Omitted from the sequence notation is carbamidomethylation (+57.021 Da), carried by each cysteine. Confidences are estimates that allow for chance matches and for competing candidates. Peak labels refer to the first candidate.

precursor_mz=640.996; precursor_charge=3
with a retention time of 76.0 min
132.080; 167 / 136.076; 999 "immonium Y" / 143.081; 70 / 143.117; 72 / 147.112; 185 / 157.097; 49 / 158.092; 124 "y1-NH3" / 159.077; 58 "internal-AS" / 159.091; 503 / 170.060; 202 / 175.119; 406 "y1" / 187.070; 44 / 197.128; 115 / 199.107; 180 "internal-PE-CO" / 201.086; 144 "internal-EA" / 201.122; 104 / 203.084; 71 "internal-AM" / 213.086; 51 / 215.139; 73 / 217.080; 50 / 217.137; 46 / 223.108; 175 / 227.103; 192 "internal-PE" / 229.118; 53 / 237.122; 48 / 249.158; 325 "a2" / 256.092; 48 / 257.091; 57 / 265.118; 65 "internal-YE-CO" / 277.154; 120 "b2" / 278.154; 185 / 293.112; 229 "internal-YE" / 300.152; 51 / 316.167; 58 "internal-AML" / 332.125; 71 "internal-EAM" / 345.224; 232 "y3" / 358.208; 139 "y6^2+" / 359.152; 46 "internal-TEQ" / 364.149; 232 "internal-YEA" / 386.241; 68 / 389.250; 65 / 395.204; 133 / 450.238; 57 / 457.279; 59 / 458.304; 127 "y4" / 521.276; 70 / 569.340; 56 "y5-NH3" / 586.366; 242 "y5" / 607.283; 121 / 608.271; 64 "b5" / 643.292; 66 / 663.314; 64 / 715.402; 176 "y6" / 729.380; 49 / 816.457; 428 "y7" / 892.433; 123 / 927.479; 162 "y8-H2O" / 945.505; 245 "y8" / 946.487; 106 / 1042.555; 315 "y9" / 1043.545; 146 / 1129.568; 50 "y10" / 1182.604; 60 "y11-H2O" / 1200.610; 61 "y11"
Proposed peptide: IYEAMLASPETEQLGLR
Match confidence: 99%
PTMs: none
Molecular formula: C84H137N21O28S
Calculated mass: 1919.9663 Da
Bond coverage: 12 of 16
Measured neutral mass: 1919.966 Da
Stretches of unproven order: I1-Y2, E3-M5, G15-L16

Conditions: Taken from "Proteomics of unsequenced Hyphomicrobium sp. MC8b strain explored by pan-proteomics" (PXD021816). The biological material was derived from Hyphomicrobium sp. MC8b. Differential label-free shotgun proteomics of the unsequenced dichloromethane-degrading bacterium Hyphomicrobium sp. MC8b grown with dichloromethane or methanol as sole carbon source (five biological replicates each in the study), searched against a pan-proteome database of 13 Hyphomicrobium genomes. The aim was to identify proteins needed for dichloromethane degradation, notably the DcmA dehalogenase. Cell pellets lysed in LDS buffer with bead beating; short SDS-PAGE, single gel band in-gel trypsin digestion; nanoLC C18 90-min gradient on Q Exactive HF, Top20 data-dependent HCD, label-free quantification. Protein digestion was performed with trypsin. Data acquired on Q Exactive HF.